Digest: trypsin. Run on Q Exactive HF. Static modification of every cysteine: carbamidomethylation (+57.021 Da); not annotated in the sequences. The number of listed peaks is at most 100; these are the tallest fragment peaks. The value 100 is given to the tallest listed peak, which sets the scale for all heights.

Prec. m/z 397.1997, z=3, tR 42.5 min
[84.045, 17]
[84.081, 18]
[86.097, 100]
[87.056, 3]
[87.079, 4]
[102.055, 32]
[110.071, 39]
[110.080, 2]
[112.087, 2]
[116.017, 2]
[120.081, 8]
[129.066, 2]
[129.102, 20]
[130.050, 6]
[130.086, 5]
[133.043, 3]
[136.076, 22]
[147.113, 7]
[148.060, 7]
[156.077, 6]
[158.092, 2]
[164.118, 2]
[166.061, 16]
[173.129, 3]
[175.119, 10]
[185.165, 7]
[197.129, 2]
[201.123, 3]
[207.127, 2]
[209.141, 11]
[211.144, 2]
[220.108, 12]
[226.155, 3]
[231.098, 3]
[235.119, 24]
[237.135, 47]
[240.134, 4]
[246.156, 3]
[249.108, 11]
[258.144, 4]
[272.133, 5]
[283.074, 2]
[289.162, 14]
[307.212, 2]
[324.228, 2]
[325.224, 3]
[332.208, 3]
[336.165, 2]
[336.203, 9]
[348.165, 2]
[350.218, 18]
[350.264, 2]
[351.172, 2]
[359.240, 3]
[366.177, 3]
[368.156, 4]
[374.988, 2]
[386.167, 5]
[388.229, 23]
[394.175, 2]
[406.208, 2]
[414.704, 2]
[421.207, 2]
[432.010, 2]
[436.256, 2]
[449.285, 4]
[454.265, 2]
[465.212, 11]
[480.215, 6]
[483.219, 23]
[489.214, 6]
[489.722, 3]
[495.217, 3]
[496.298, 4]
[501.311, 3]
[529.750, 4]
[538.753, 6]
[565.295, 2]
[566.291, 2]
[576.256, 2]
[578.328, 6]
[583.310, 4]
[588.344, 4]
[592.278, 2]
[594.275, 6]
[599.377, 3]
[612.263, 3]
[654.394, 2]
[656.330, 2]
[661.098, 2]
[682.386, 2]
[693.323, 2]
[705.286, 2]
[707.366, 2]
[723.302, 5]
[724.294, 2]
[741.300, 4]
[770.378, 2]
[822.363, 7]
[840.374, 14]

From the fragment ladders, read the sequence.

The 3+ precursor at m/z 397.1997 corresponds to a neutral mass of 1188.577 Da.

The y-ion series, read from the C-terminus, with a start of 19.018 (water plus a proton):
y1 148.060: +129.042 = E
y2 249.108: +101.048 = T
y3 386.167: +137.059 = H
y4 483.219: +97.052 = P
y5 612.263: +129.044 = E
y6 741.300: +129.037 = E
y7 840.374: +99.074 = V
Step from the final y ion to the whole peptide (MH+): 349.21 = a gap, left open

In the b series, reading runs from the N-terminus and begins at a proton (1.007):
b? 350.218: +349.211 = a gap, left open
b? 449.285: +99.067 = V
b? 578.328: +129.043 = E
b? 707.366: +129.038 = E

What the steps support is <349.211>VEEPHTE; they leave the rest open.

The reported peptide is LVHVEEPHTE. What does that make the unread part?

LVH weighs 349.211, for the gap of 349.211.
Calculated mass 1188.578 Da; observed 1188.577 Da.

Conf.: 0.99
What each peak is:
86.097: immonium L/I
237.135: int(VH)
110.071: immonium H
102.055: immonium E
235.119: int(PH)
483.219: y4
350.218: b3
84.045: immonium E-H2O
840.374: y7
209.141: int(VH-CO)
249.108: y2
465.212: y4-H2O
336.203: int(VHV)
822.363: y7-H2O
148.060: y1
185.165: a2
578.328: b5
480.215: y8-H2O++
538.753: y9++
489.214: y8++
130.050: y1-H2O
386.167: y3
723.302: y6-H2O
368.156: y3-H2O
449.285: b4
529.750: y9-H2O++
741.300: y6
332.208: b3-H2O
231.098: y2-H2O
612.263: y5
366.177: int(HVE)
495.217: int(HVEE)
336.165: int(PHT)
707.366: b6
348.165: int(HVE-H2O)